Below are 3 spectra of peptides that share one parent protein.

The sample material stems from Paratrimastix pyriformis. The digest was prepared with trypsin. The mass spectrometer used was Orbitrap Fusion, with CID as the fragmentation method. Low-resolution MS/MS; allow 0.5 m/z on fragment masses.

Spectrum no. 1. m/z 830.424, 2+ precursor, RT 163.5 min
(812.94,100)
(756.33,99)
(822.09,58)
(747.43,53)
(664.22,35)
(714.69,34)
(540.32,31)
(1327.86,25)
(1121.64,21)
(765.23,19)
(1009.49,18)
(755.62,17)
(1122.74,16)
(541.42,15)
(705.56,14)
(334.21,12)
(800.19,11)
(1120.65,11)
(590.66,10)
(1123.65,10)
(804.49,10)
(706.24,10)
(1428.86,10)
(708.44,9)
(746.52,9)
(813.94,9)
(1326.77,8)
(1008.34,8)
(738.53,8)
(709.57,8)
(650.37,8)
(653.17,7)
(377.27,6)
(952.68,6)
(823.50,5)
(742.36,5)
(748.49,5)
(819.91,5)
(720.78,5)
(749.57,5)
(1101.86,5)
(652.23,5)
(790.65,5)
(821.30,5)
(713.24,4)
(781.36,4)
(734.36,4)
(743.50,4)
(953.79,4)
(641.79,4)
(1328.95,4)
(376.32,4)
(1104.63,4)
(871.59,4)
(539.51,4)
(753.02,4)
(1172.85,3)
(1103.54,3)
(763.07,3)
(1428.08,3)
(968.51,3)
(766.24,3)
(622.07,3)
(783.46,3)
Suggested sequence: [TMT6plex]-FYPANWNGFTTL
Certainty: almost certain
Other possibilities: none found
Identified fragments: 334.21 is y3; 377.27 is b1; 540.32 is b2; 652.23 is y6; 708.44 is b4; 804.49 is b5-H2O; 1103.54 is y10-NH3; 1104.63 is b7-H2O; 1120.65 is y10; 1326.77 is b9

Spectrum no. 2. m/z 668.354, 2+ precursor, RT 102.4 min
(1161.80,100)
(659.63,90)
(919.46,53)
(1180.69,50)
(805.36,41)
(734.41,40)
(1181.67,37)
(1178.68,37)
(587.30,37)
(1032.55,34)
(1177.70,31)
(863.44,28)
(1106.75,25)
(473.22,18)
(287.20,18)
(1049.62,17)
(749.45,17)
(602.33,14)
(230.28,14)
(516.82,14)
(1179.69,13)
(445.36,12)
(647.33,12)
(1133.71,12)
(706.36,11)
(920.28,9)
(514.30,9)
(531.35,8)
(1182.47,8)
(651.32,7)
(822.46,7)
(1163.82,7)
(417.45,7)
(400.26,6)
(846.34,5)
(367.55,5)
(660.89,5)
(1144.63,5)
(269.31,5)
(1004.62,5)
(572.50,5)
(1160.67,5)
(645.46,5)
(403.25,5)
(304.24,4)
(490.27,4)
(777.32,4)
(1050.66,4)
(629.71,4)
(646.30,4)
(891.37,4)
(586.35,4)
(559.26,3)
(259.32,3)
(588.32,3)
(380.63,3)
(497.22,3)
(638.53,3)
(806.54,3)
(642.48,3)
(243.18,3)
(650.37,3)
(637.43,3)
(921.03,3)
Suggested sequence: [TMT6plex]-GWNFANLER
Certainty: almost certain
Other possibilities: none found
Identified fragments: 259.32 is a1; 287.20 is b1; 304.24 is y2; 400.26 is y3-NH3; 445.36 is a2; 473.22 is b2; 514.30 is y4-NH3; 531.35 is y4; 559.26 is a3; 587.30 is b3; 588.32 is b3 M+1; 602.33 is y5; 659.63 is parent-H2O^2; 706.36 is a4; 734.41 is b4; 749.45 is y6; 805.36 is b5; 806.54 is b5 M+1; 846.34 is y7-NH3; 863.44 is y7; 919.46 is b6; 920.28 is b6 M+1; 1004.62 is a7; 1032.55 is b7; 1049.62 is y8; 1050.66 is y8 M+1; 1144.63 is b8-NH3

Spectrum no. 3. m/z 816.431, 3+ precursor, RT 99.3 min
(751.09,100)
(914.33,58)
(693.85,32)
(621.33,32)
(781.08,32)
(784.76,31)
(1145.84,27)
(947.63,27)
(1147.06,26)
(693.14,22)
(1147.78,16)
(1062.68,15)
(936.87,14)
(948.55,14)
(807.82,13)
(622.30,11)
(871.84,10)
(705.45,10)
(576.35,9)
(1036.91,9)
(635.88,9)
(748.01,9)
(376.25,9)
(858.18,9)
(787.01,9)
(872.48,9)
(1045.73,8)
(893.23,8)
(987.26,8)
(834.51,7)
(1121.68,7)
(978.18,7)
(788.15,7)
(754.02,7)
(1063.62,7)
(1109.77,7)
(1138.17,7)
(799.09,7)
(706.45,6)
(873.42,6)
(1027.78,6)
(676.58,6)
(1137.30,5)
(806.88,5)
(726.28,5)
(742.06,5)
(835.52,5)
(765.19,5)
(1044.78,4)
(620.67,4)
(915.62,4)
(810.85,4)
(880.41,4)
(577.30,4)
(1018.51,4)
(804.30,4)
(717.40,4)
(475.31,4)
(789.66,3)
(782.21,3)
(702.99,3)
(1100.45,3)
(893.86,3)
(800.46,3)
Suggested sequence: [TMT6plex]-EFDYK[TMT6plex]EDDIEETVK[TMT6plex]
Certainty: almost certain
Other possibilities: none found
Identified fragments: 376.25 is y1; 475.31 is y2; 576.35 is y3; 577.30 is y3 M+1; 621.33 is b3; 622.30 is b3 M+1; 635.88 is b6^2; 693.85 is b7^2; 705.45 is y4; 751.09 is b8^2; 807.82 is b9^2; 834.51 is y5; 835.52 is y5 M+1; 871.84 is b10^2; 914.33 is y11^2; 936.87 is b11^2; 947.63 is y6; 948.55 is y6 M+1; 987.26 is b12^2; 1062.68 is y7; 1063.62 is y7 M+1

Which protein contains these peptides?
Alpha/beta-glucosidase agdc (PAPYR_7797, A0ABQ8UG69).

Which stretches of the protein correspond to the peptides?
GWNFANLER (95-103), EFDYKEDDIEETVK (286-299), FYPANWNGFTTL (360-371).

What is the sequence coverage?
Sequence coverage: 35/619 residues, 6%.